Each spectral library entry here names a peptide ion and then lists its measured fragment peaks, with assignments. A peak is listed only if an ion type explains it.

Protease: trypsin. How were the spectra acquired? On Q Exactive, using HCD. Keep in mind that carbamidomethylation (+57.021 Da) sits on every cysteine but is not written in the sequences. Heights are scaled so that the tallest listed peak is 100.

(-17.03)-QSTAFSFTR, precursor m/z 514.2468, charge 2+
510.268 <100.0> "y4+"
657.335 <90.1> "y5+"
120.081 <74.2> "Imm-F"
175.119 <65.1> "y1+"
74.061 <57.1> "Imm-T"
371.157 <40.4> "b4+"
300.120 <29.8> "b3+"
353.146 <28.2> "b4-H2O+"
282.109 <23.9> "b3-H2O+"
84.045 <23.3> "a1+"
343.162 <23.1> "a4+"
423.236 <23.0> "y3+"
276.167 <19.0> "y2+"
Confidence: 99%

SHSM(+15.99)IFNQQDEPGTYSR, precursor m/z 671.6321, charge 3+
680.337 <100.0> "y6+"
924.405 <37.0> "y8+"
340.672 <33.7> "y6++"
809.379 <22.8> "y7+"
719.320 <20.5> "b6+"
583.284 <16.9> "y5+"
459.163 <13.5> "b4+"
1052.468 <13.5> "y9+"
833.362 <13.2> "b7+"
175.119 <13.1> "y1+"
481.215 <12.2> "b8++"
225.099 <10.8> "b2+"
425.210 <9.6> "y3+"
961.421 <9.1> "b8+"
663.316 <8.9> "y6-NH3+"
262.150 <8.3> "y2+"
1333.558 <7.0> "b11+"
791.374 <6.8> "y7-H2O+"
243.110 <6.5> "int NQ"
Confidence: 99%

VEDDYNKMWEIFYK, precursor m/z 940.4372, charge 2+
310.176 <100.0> "y2+"
457.245 <82.5> "y3+"
147.113 <51.4> "y1+"
136.076 <46.9> "Imm-Y"
1016.493 <44.9> "y7+"
570.329 <40.6> "y4+"
885.450 <38.9> "y6+"
229.119 <38.8> "b2+"
201.124 <36.7> "a2+"
826.378 <34.8> "y12++"
1144.591 <28.1> "y8+"
1310.534 <27.1> "b10+"
459.173 <26.7> "b4+"
1423.628 <24.8> "b11+"
1258.634 <24.6> "y9+"
699.375 <24.0> "y5+"
995.415 <23.0> "b8+"
768.864 <21.5> "y11++"
130.086 <21.0> "y1-NH3+"
890.899 <19.0> "y13++"
931.924 <16.6> "p-NH3++"
594.242 <16.5> "a5+"
1651.754 <15.4> "y12+"
711.350 <14.8> "y10++"
655.771 <14.6> "b10++"
1571.686 <14.3> "b12+ M+1"
1570.693 <12.6> "b12+"
1181.485 <12.4> "b9+"
1421.693 <12.1> "y10+"
292.166 <12.0> "y2-H2O+"
344.146 <11.7> "b3+"
736.280 <11.2> "b6+"
864.372 <10.2> "b7+"
622.236 <10.1> "b5+"
360.105 <8.8> "int EDD"
159.092 <8.3> "Imm-W"
931.425 <7.4> "p-H2O++"
Confidence: 99%